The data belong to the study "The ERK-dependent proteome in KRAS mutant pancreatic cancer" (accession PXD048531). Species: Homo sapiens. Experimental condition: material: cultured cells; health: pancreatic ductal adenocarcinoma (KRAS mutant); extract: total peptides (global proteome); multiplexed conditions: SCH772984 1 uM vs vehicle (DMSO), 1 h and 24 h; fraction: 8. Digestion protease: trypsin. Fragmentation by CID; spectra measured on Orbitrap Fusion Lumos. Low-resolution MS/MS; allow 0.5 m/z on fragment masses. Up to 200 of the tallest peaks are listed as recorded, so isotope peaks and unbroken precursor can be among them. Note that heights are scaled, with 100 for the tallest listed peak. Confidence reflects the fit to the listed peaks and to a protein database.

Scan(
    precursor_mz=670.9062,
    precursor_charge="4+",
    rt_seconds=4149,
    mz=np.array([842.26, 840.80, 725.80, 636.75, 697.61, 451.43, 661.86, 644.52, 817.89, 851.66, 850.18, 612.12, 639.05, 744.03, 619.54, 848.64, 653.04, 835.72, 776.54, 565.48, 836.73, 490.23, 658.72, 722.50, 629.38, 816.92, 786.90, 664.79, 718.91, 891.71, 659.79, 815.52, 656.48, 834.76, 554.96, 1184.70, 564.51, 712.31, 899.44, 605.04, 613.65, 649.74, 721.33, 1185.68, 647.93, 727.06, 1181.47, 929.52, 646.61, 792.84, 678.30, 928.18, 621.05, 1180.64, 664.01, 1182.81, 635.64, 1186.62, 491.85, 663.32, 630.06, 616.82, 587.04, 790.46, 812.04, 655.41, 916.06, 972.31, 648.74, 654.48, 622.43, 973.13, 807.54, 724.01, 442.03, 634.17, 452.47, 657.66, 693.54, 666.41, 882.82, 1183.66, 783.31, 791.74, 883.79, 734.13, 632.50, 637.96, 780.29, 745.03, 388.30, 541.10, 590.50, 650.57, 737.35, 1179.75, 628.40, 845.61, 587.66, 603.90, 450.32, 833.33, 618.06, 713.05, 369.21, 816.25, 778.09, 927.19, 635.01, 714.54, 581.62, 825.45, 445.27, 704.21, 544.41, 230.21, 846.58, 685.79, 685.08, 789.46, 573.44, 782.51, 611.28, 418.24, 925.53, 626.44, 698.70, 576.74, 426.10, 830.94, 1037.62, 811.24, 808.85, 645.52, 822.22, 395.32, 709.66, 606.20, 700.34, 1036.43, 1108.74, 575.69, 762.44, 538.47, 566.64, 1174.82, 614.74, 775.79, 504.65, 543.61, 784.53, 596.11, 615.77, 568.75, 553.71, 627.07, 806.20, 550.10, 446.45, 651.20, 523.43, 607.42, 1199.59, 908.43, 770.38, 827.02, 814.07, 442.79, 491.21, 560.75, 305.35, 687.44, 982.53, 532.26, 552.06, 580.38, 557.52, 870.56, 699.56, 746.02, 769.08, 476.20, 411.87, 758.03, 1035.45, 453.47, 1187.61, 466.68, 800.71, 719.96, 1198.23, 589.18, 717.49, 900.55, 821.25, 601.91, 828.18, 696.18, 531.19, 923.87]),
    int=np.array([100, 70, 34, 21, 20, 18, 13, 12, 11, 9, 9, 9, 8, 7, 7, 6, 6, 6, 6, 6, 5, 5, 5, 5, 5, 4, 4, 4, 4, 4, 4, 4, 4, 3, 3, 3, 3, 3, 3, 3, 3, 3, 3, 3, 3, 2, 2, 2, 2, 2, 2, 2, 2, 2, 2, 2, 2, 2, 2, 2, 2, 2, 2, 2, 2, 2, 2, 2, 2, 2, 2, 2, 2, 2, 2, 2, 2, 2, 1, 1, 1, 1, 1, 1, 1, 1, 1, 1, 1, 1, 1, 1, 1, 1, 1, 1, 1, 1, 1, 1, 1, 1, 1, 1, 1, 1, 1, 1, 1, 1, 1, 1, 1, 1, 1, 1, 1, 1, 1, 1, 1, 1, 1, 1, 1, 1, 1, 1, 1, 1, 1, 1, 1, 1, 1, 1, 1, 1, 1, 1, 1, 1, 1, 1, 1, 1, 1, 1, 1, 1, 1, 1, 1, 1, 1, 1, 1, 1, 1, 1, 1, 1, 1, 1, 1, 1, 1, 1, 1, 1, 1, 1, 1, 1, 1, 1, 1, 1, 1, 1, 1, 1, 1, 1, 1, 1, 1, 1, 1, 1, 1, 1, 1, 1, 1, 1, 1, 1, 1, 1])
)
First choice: [+304.2071]-K[+304.2071]LEEEGEQFVK[+304.2071]K[+304.2071]
Confidence: 99%
Competing matches: none in contention
Modified residues: a TMTpro tag on the N-terminus, a TMTpro tag on K1, a TMTpro tag on K11 and a TMTpro tag on K12
Elemental formula: C97[13C]28H206N20[15N]8O34
Calculated mass: 2679.5953 Da
Error: +0.1 ppm
Share of listed intensity explained: 20%
Species: Homo sapiens
Observed mass: 2679.596 Da
Ion assignments: 451.43 is y1 | 452.47 is y1 M+1 | 647.93 is b6++ | 722.50 is y7++ | 776.54 is b8++ | 786.90 is y8++ | 840.80 is b9-H2O++ | 850.18 is b9++ | 851.66 is y9++